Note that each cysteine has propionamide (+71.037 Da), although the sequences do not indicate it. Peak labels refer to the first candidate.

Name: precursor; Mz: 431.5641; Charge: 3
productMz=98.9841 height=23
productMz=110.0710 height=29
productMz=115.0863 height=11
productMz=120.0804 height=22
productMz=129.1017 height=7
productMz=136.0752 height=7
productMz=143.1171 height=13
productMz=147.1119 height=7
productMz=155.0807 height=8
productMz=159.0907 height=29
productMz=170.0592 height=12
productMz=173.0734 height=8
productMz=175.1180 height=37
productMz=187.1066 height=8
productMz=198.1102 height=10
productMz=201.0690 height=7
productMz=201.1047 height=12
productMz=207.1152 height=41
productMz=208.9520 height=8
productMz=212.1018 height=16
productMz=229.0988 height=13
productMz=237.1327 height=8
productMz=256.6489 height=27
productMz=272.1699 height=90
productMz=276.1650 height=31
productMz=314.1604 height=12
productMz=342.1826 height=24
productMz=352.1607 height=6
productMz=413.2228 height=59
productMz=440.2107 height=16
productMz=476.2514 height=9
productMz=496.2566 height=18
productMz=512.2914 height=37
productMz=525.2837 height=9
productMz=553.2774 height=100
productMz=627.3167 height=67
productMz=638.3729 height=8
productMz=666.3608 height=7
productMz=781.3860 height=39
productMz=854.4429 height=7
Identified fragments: none made
Peptide matches: no reliable match

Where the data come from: In terms of species, the sample is from Homo sapiens. Recorded for this sample: material: brain tissue, Brodmann area 39; extract: sarkosyl-insoluble fraction; clinical group: corticobasal degeneration. Peptides were generated by digestion with trypsin. Fragmentation by HCD; spectra measured on Q Exactive HF.